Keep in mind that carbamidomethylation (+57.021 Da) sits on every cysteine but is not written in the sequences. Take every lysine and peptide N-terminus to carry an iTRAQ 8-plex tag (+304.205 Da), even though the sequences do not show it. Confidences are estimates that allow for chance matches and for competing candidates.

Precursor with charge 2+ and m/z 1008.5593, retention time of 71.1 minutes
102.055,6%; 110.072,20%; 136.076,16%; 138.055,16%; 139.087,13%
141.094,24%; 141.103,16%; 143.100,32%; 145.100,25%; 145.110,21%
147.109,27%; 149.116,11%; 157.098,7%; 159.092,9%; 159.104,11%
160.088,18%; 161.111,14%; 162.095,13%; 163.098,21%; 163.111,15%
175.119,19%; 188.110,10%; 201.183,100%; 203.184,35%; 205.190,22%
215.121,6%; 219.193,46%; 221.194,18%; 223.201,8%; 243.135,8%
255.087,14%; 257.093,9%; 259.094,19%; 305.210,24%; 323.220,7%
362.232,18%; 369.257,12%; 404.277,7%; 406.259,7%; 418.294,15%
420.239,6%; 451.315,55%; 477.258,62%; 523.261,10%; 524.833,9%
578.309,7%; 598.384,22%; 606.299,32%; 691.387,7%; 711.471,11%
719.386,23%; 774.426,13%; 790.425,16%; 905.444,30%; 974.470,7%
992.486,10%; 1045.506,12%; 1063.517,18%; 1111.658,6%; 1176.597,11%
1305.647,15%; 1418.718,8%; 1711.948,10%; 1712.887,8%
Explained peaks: y_1 (451.315) | y_2 (598.384) | y_3 (711.471) | y_7 (1111.658) | b_1 (362.232) | b_2 (477.258) | b_3 (606.299) | b_4 (719.386) | b_5 (790.425) | b_6 (905.444) | b_7 (992.486) | b_8 (1063.517) | b_9 (1176.597) | b_10 (1305.647) | b_11 (1418.718) | b_7-H2O (974.470) | b_8-H2O (1045.506) | a_3 (578.309) | a_4 (691.387) | imm(E) (102.055) | whole tag (305.210)
Leading candidate: GDELADSALEIFK 99%
Mods: only the fixed ones
Calculated monoisotopic mass: 2015.1036 Da
Precursor mass error: +0.2 ppm
Intensity explained: 35%
Backbone bonds with an ion: 12 of 12
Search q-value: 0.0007
Organism: Homo sapiens
Residues the ladder does not order: none

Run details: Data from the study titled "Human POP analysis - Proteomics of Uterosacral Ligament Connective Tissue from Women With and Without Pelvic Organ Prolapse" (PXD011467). Sample source (organism): Homo sapiens. Conditions of this sample: material: uterosacral ligament connective tissue. Proteolytic enzyme: trypsin. Mass spectrometer: Q Exactive.